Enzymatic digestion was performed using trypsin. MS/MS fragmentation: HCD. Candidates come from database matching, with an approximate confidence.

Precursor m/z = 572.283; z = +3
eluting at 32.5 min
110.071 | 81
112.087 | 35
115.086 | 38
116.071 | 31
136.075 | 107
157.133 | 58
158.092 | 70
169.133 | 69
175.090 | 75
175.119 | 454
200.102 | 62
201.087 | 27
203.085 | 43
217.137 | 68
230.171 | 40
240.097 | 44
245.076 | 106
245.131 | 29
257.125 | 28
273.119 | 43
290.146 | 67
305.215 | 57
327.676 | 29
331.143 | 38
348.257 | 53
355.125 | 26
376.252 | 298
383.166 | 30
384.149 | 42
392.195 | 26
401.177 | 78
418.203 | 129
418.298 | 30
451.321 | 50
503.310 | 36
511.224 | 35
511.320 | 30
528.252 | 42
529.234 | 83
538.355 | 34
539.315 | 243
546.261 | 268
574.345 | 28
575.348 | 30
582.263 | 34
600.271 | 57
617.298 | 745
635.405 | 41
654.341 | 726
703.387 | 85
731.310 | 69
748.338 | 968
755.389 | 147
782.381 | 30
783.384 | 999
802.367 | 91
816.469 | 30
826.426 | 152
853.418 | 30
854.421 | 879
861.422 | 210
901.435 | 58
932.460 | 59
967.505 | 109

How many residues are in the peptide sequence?
A total of 12 residues.

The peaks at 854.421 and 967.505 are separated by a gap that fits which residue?
Gap 113.084: leucine or isoleucine (L/I), residue mass 113.084.

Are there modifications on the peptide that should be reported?
Yes, it bears a TMTpro tag on the N-terminus.

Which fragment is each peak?
mz,ion
175.119,y(1)
290.146,y(2)
418.203,y(3)
546.261,y(4)
617.298,y(5)
748.338,y(6)
861.422,y(7)
932.460,y(8)
376.252,b(1)
539.315,b(2)
654.341,b(3)
783.384,b(4)
854.421,b(5)
967.505,b(6)
158.092,y(1)-NH3
273.119,y(2)-NH3
401.177,y(3)-NH3
528.252,y(4)-H2O
529.234,y(4)-NH3
600.271,y(5)-NH3
731.310,y(6)-NH3
348.257,a(1)
511.320,a(2)
755.389,a(4)
826.426,a(5)
175.090,int MA-CO
200.102,int AQ
201.087,int EA
203.085,int MA
217.137,int IM-CO
245.076,int DE
245.131,int IM
257.125,int QQ
331.143,int MAQ
112.087,immonium R-NH3
136.075,immonium Y
305.215,tag ion

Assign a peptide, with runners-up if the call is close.
(tmtpro)-AYDEAIMAQQDR
Reliability: 0.99

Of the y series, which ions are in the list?
y1, y2, y3, y4, y5, y6, y7 and y8.

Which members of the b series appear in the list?
b1, b2, b3, b4, b5 and b6.

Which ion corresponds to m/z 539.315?
m/z 539.315 = b(2); the first 2 residues (AY), charge 1+.

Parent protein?
Ubiquitin thioesterase OTUB1 (OTUB1, Q96FW1), residues 25 to 36.